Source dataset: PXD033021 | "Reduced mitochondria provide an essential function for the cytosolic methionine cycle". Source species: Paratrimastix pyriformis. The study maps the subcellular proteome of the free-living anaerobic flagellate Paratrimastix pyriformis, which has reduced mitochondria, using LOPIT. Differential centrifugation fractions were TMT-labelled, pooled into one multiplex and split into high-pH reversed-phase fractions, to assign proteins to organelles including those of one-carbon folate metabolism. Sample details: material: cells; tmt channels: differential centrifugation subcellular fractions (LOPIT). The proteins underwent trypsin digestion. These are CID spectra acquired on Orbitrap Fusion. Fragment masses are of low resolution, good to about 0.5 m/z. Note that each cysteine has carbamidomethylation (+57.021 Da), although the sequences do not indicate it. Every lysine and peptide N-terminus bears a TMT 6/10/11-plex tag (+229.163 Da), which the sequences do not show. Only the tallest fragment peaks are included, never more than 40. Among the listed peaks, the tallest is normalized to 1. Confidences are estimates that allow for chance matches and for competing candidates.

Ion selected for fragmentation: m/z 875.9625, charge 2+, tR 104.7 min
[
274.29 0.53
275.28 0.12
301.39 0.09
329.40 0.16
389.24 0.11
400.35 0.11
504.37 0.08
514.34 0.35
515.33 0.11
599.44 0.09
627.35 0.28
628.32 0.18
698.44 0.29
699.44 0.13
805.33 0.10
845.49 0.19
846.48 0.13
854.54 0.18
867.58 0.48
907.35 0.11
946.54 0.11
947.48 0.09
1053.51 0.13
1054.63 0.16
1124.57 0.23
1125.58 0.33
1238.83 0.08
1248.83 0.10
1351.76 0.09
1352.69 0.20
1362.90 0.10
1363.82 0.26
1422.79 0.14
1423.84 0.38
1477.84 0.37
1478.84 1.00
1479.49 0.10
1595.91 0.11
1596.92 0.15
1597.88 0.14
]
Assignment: VANIAFTATEDDVR (prob. 0.99)
Precursor error: +0.2 ppm; Share of listed intensity explained: 48%; Bonds covered: 10 of 13; Protein match: RNA binding protein (PAPYR_1901, A0ABQ8UYD9); Taxon: Paratrimastix pyriformis; Precursor neutral mass: 1749.910 Da; Peptide ends: one end was not made by the enzyme; Residues whose order the peaks leave open: A8-E10, V13-R14
Ion assignments:
274.29  y(2)
301.39  a(1)
329.40  b(1)
389.24  y(3)
400.35  b(2)
504.37  y(4)
514.34  b(3)
515.33  b(3) iso1
599.44  a(4)
627.35  b(4)
698.44  b(5)
699.44  b(5) iso1
805.33  y(7)
845.49  b(6)
846.48  b(6) iso1
946.54  b(7)
1053.51  y(9)
1124.57  y(10)
1351.76  y(12)
1362.90  b(11)
1422.79  y(13)
1477.84  b(12)